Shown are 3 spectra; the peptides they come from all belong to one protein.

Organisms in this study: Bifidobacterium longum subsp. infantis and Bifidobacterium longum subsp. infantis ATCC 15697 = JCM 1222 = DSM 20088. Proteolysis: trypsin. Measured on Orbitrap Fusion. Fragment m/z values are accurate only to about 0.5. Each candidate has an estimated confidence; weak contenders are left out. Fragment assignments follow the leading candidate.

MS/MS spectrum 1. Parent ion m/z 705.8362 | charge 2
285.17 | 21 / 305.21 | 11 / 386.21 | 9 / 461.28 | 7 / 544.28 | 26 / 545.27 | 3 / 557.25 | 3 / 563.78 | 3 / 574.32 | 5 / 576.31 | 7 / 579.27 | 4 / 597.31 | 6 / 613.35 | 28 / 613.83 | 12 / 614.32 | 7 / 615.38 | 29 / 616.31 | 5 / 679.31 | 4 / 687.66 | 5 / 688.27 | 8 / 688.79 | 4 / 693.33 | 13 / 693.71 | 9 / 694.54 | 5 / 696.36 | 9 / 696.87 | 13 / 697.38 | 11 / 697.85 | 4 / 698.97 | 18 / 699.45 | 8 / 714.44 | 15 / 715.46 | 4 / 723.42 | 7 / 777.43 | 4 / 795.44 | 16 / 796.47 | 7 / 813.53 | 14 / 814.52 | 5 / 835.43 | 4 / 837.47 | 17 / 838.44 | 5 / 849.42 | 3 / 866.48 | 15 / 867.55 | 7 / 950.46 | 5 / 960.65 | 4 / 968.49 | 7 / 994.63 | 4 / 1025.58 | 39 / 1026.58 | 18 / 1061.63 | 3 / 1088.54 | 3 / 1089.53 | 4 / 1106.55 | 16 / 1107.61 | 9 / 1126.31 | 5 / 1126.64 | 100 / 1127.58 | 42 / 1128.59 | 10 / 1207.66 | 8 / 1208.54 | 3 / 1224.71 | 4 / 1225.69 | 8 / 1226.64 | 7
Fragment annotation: b3 285.17; y3 305.21; b4 386.21; y5 461.28; b6-17 557.25; y11(2+) 563.78; b6 574.32; y6 576.31; y12(2+) 613.35; b7 688.27; p-18(2+) 696.87; y7 723.42; b8 835.43; y8 837.47; y8+i 838.44; y9 968.49; y10 1025.58; y10+i 1026.58; b11-18 1088.54; b11-17 1089.53; b11 1106.55; b11+i 1107.61; y11 1126.64; y11+i 1127.58; b12 or y12-18 1207.66; y12 1225.69; y12+i 1226.64
Potential peptides:
1) NAVTGMNFDGVTGK (confident, 99%)

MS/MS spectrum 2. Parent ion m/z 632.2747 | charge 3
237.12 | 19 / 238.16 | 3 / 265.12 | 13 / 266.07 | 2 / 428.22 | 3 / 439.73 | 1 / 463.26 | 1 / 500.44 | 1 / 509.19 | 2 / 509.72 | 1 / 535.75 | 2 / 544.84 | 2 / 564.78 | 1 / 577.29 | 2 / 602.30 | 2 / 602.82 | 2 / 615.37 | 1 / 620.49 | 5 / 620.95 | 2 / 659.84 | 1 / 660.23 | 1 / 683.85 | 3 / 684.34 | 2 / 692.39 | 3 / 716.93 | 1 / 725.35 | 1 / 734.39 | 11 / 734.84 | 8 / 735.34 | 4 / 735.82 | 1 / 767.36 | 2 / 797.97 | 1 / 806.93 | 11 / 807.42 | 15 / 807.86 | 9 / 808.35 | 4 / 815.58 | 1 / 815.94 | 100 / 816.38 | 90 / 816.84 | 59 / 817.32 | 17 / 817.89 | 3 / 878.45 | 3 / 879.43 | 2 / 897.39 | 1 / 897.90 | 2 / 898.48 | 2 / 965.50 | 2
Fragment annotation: a2 237.12; b2 265.12; b3 428.22; b8(2+) 509.19; b9-18(2+) 535.75; b9(2+) 544.84; y5 577.29; y12(2+) 683.85; y6 692.39; y13(2+) 734.39; y14-18(2+) 806.93; y7 807.42; y14(2+) 815.94; y8 878.45; y8+i 879.43; y9 965.50
Potential peptides:
1) TYYTTHYSADDNTNTK (confident, 99%)

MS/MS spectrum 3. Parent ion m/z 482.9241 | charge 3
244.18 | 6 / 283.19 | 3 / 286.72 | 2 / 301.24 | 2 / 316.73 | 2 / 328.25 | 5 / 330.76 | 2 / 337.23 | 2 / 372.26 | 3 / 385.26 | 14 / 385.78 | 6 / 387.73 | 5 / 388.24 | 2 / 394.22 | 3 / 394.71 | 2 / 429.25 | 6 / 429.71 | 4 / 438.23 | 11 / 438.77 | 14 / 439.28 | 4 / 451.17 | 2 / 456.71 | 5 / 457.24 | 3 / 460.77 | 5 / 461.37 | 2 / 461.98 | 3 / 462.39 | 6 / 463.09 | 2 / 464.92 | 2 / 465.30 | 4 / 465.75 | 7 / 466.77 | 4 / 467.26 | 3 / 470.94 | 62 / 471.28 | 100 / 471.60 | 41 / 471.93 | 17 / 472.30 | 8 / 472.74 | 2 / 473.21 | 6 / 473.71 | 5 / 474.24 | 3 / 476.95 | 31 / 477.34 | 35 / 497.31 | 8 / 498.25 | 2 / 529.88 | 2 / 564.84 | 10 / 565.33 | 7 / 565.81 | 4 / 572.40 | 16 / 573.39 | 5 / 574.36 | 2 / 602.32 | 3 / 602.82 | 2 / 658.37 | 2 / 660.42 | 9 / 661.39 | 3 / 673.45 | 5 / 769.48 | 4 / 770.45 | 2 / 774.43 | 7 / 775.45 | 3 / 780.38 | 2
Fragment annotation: y2 244.18; b3-18 283.19; b3 301.24; y6(2+) 337.23; y3 372.26; y7-18(2+) 385.26; b7(2+) 387.73; y7(2+) 394.22; b8(2+) 438.23; y4 471.28; p-18(3+) 477.34; b5 497.31; b5+i 498.25; y10-18(2+) 564.84; y5 572.40; y5+i 573.39; b11(2+) 602.32; b6 660.42; b6+i 661.39; y6 673.45; b7 774.43; b7+i 775.45
Potential peptides:
1) DGKPVYNTTVQPK (confident, 99%)

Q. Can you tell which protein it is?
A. Extracellular ligand-binding receptor (Blon_0577, B7GPF8, Bifidobacterium longum).

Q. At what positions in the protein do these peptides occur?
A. TYYTTHYSADDNTNTK (287-302), NAVTGMNFDGVTGK (350-363), DGKPVYNTTVQPK (383-395).

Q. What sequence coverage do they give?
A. Together they cover 43 out of 395 residues (11%).